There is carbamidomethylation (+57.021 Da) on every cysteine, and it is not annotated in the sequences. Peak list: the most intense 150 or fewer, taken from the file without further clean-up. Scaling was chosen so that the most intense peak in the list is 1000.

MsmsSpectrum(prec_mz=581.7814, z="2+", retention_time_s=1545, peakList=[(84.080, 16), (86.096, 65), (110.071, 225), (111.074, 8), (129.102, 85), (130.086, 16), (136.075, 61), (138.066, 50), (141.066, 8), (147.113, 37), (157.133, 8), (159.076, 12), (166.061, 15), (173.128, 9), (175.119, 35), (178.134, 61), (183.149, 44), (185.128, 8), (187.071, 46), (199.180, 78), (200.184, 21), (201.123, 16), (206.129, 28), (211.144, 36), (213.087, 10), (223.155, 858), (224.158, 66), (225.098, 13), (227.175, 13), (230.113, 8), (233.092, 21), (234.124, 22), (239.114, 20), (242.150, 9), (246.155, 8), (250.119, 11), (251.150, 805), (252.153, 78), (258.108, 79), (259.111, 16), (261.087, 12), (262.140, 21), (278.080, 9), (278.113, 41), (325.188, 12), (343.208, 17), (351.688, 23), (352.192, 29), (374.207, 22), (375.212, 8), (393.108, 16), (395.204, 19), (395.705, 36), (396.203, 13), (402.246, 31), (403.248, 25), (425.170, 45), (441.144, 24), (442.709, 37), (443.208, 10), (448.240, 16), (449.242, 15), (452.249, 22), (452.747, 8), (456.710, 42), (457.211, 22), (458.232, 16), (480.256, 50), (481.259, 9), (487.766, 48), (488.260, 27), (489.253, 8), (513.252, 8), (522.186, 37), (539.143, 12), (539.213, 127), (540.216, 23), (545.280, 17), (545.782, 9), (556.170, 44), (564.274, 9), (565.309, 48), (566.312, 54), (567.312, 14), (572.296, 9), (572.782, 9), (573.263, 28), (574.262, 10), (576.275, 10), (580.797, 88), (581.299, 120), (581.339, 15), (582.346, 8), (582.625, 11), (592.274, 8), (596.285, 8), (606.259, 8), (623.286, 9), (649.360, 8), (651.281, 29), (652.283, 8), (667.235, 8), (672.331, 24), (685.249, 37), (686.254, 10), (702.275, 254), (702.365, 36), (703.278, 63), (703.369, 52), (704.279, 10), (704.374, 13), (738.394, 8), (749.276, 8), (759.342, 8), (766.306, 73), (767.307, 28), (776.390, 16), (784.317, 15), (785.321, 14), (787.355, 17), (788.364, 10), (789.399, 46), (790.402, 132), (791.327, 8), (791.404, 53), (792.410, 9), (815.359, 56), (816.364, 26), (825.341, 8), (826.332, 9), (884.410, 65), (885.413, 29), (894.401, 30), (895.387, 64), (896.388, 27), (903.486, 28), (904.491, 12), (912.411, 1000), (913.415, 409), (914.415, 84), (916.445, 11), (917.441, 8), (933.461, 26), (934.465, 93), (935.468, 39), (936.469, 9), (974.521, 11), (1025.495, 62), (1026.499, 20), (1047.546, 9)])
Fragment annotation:
ion	m/z
immonium K-NH3	84.08
immonium L/I	86.10
immonium H	110.07
immonium H iso1	111.07
y(1)-H2O	129.10
y(1)-NH3	130.09
immonium Y	136.08
y(1)	147.11
internal-LP-CO	183.15
internal-LP	211.14
a(2)	223.16
a(2) iso1	224.16
internal-YN-CO	250.12
b(2)	251.15
b(2) iso1	252.15
y(2)	262.14
internal-NM(diox)	278.08
internal-YN	278.11
internal-PIY	374.21
internal-PIY iso1	375.21
internal-NM(diox)D	393.11
y(3)	425.17
internal-YNM(diox)	441.14
y(7)²⁺	456.71
y(7)²⁺ iso1	457.21
y(8)²⁺	513.25
y(4)-NH3	522.19
y(4)	539.21
y(4) iso1	540.22
internal-YNM(diox)D	556.17
prec-NH3²⁺	573.26
internal-PIYNM(diox)	651.28
internal-PIYNM(diox) iso1	652.28
y(5)-NH3	685.25
y(5)-NH3 iso1	686.25
y(5)	702.28
y(5) iso1	703.28
y(5) iso2	704.28
b(6)	738.39
internal-PIYNM(diox)D	766.31
internal-PIYNM(diox)D iso1	767.31
y(6)	815.36
y(6) iso1	816.36
y(7)-H2O	894.40
y(7)-NH3	895.39
y(7)-NH3 iso1	896.39
y(7)	912.41
y(7) iso1	913.42
y(7) iso2	914.42
y(8)	1025.50
y(8) iso1	1026.50
What it could be:
* HLPIYNM(diox)DK (0.90)
Modified residues: dioxidation on M7
Molecular formula: C51H79N13O16S
Precursor error: -0.5 ppm
Share of listed intensity explained: 68%
Bonds covered: 8 of 8
Residues the ladder does not order: none

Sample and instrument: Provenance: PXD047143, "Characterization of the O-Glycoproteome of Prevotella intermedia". The biological source of the sample is Prevotella intermedia ATCC 25611 = DSM 20706. The sample: strain: ATCC 25611. Protease for the digest: trypsin. Measurements were performed with Orbitrap Fusion Lumos as the instrument.